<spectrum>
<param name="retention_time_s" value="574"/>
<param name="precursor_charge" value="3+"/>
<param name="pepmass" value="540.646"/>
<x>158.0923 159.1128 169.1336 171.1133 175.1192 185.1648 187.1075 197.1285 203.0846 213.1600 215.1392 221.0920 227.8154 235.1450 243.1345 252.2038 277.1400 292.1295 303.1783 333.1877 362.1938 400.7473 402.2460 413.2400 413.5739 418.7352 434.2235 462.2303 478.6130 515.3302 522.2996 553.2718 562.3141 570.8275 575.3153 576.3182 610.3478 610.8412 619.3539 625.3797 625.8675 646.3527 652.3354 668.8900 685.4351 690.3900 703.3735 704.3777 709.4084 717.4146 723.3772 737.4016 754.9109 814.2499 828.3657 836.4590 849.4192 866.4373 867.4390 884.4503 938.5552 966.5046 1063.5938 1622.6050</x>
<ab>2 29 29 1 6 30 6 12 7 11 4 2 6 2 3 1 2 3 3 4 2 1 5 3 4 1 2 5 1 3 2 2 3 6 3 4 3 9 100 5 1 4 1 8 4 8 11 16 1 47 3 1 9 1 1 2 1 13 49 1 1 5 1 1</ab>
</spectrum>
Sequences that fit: {"SVPVPPRSDVAIVGAR": "99%"}
PTMs: none
Formula: C71H122N22O21
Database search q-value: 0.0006
Neutral mass: 1618.916 Da
Order not shown by the fragments: S1-V2, R7-D9, V10-A11, G14-A15
Assigned peaks:
mz,ion
158.0923,y1-NH3
159.1128,a2
169.1336,internal VP-CO
171.1133,internal VA
175.1192,y1
187.1075,b2
197.1285,internal VP
303.1783,y3
402.2460,y4
478.6130,y14 3+
515.3302,y5
522.2996,y10 2+
553.2718,internal PPRSD
562.3141,y11-NH3 2+
570.8275,y11 2+
610.3478,y12-H2O 2+
610.8412,y12-NH3 2+
619.3539,y12 2+
668.8900,y13 2+
685.4351,y7
717.4146,y14 2+
Looks chimeric with: IVYGALEGTR (2+), giving b2 213.1600, y3 333.1877, y4 462.2303, y5 575.3153, y6 646.3527, y7 703.3735, y8 866.4373

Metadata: Recorded for this sample: material: bacterial colonies isolated from retail chicken meat; medium: selective agar, microaerobic, 37 °C; extract: whole-cell lysate, in-gel trypsin digest. Peptides were produced with trypsin as the protease. Measurements were performed with Orbitrap Exploris 240 as the instrument.